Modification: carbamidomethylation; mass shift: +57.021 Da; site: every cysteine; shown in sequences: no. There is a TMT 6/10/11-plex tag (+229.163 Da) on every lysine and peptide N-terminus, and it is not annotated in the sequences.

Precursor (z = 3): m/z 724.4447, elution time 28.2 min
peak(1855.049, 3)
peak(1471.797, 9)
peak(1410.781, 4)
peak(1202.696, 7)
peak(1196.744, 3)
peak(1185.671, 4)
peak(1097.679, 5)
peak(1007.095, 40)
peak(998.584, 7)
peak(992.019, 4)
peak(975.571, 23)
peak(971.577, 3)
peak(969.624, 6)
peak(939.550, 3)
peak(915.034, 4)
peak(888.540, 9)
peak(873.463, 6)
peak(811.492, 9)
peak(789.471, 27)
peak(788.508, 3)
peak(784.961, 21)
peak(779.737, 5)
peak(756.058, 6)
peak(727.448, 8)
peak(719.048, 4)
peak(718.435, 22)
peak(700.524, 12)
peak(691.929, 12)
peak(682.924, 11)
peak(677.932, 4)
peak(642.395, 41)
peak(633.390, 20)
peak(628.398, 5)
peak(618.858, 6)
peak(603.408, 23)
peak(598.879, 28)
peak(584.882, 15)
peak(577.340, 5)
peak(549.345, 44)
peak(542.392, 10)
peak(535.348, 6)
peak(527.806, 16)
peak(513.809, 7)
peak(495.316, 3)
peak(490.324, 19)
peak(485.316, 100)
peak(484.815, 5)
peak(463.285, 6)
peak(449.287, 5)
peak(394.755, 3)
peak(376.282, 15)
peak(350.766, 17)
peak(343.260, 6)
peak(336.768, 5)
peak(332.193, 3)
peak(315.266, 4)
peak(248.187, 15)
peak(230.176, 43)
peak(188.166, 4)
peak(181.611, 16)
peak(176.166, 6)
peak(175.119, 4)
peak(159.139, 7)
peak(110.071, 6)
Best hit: LKPGDQVSVADLNK 99%
Modifications: only the fixed ones | Cleavages seen: 11 of 13 | Protein: D-alanyl-D-alanine carboxypeptidase DacC (dacC, P08506) | Residues the ladder does not order: P3-D5
Fragment assignments:
mz,ion
376.282,y(1)
490.324,y(2)
603.408,y(3)
718.435,y(4)
789.471,y(5)
888.540,y(6)
975.571,y(7)
1202.696,y(9)
1471.797,y(12)
915.034,y(13)^2+
343.260,b(1)
700.524,b(2)
350.766,b(2)^2+
969.624,b(5)
485.316,b(5)^2+
1097.679,b(6)
549.345,b(6)^2+
1196.744,b(7)
598.879,b(7)^2+
642.395,b(8)^2+
691.929,b(9)^2+
727.448,b(10)^2+
784.961,b(11)^2+
1185.671,y(9)-NH3
633.390,b(8)-H2O^2+
682.924,b(9)-H2O^2+
315.266,a(1)

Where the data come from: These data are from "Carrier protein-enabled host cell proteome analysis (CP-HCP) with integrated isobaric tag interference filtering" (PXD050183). The sample analysed here came from Escherichia coli. Conditions of this sample: strain: DH5-alpha; material: cell lysate digest; medium: LB broth. The peptides come from proteins digested with trypsin. MS instrument: Orbitrap Fusion | fragmentation: HCD.